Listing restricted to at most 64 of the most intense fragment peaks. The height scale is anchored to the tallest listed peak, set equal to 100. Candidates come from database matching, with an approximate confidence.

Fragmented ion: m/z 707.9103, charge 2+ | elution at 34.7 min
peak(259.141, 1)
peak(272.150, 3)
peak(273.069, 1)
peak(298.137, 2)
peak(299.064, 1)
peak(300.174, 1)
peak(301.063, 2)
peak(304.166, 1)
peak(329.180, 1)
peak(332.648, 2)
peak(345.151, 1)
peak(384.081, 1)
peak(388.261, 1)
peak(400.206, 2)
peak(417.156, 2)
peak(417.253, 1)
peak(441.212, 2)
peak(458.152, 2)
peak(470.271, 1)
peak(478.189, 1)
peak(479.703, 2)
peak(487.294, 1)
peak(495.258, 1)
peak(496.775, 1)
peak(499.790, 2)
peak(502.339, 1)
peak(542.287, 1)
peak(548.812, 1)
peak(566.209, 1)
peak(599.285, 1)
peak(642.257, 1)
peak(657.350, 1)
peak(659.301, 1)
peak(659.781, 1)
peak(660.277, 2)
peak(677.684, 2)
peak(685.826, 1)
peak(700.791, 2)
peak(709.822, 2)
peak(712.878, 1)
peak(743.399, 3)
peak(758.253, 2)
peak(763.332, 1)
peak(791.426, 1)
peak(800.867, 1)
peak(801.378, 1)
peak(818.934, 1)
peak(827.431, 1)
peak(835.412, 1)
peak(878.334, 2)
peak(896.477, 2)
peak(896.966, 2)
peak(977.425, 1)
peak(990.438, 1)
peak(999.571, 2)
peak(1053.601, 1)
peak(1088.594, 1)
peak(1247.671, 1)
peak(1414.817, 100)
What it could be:
* GFVIVRPETLGAR [high]
Modified residues: none
Monoisotopic mass: 1413.8092 Da
Precursor error: -2.3 ppm
From protein: Capsular polysaccharide biosynthesis protein (CCNA_01924, A0A0H3C935)
Protein's organism: Caulobacter vibrioides
Observed mass: 1413.806 Da
Residues the ladder does not order: G1-V3, V5-R6, P7-T9, L10-R13
Peak identities:
peak(259.141, 1) [n/a]
peak(272.150, 3) [n/a]
peak(273.069, 1) [n/a]
peak(298.137, 2) [n/a]
peak(299.064, 1) [n/a]
peak(300.174, 1) [n/a]
peak(301.063, 2) [n/a]
peak(304.166, 1) [b3]
peak(329.180, 1) [n/a]
peak(332.648, 2) [n/a]
peak(345.151, 1) [n/a]
peak(384.081, 1) [n/a]
peak(388.261, 1) [n/a]
peak(400.206, 2) [n/a]
peak(417.156, 2) [n/a]
peak(417.253, 1) [b4]
peak(441.212, 2) [n/a]
peak(458.152, 2) [n/a]
peak(470.271, 1) [n/a]
peak(478.189, 1) [n/a]
peak(479.703, 2) [n/a]
peak(487.294, 1) [n/a]
peak(495.258, 1) [n/a]
peak(496.775, 1) [n/a]
peak(499.790, 2) [y9^2+]
peak(502.339, 1) [n/a]
peak(542.287, 1) [n/a]
peak(548.812, 1) [n/a]
peak(566.209, 1) [n/a]
peak(599.285, 1) [n/a]
peak(642.257, 1) [n/a]
peak(657.350, 1) [n/a]
peak(659.301, 1) [n/a]
peak(659.781, 1) [n/a]
peak(660.277, 2) [n/a]
peak(677.684, 2) [n/a]
peak(685.826, 1) [n/a]
peak(700.791, 2) [n/a]
peak(709.822, 2) [n/a]
peak(712.878, 1) [n/a]
peak(743.399, 3) [y7]
peak(758.253, 2) [n/a]
peak(763.332, 1) [n/a]
peak(791.426, 1) [n/a]
peak(800.867, 1) [n/a]
peak(801.378, 1) [n/a]
peak(818.934, 1) [n/a]
peak(827.431, 1) [n/a]
peak(835.412, 1) [n/a]
peak(878.334, 2) [n/a]
peak(896.477, 2) [n/a]
peak(896.966, 2) [n/a]
peak(977.425, 1) [n/a]
peak(990.438, 1) [n/a]
peak(999.571, 2) [b9]
peak(1053.601, 1) [n/a]
peak(1088.594, 1) [n/a]
peak(1247.671, 1) [n/a]
peak(1414.817, 100) [precursor]

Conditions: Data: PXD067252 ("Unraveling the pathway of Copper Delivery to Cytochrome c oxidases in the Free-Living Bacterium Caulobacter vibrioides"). This one is from Caulobacter vibrioides NA1000. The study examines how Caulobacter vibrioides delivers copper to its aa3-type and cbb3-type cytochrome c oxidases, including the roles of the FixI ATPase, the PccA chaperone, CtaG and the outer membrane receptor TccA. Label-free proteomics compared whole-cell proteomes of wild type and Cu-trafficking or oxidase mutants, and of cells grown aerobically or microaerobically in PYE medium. Recorded for this sample: strain: NA1000; material: whole cells. The protein sample was treated with trypsin for digestion. Analysis was carried out on timsTOF Pro.